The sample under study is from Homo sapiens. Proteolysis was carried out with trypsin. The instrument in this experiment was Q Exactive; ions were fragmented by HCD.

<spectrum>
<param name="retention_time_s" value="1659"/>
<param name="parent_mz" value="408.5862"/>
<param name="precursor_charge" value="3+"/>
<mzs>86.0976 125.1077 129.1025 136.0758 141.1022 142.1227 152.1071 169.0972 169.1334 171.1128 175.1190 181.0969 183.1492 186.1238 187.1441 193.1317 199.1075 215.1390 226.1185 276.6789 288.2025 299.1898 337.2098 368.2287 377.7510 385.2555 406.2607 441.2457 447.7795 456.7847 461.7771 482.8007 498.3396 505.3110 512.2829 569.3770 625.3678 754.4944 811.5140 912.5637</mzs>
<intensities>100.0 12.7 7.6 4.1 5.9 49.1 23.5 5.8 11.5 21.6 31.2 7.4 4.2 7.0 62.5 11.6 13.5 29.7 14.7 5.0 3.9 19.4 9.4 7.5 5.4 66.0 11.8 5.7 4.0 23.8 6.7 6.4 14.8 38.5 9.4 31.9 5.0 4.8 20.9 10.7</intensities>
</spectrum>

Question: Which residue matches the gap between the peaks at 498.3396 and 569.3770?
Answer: The gap amounts to 71.0374; the matching residue is alanine (A) at residue mass 71.0371.

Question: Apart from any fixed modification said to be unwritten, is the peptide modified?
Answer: Yes, it carries carbamidomethylation on K6.

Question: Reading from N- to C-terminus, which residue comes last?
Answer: That is arginine (R).

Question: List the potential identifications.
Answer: LTPTGK[Carbamidomethyl]AIPIR
Match probability: 90%

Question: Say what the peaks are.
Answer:
175.12,y1
288.20,y2
385.26,y3
193.13,y3++
498.34,y4
569.38,y5
754.49,y6
377.75,y6++
811.51,y7
406.26,y7++
912.56,y8
456.78,y8++
505.31,y9++
337.21,y9+++
215.14,b2
368.23,y3-NH3
276.68,y5-NH3++
447.78,y8-H2O++
187.14,a2
171.11,int(TP-CO)
181.10,int(TP-H2O)
199.11,int(TP)
441.25,int(PTGK[Carbamidomethyl])
512.28,int(PTGK[Carbamidomethyl]A)
625.37,int(PTGK[Carbamidomethyl]AI)
86.10,imm L/I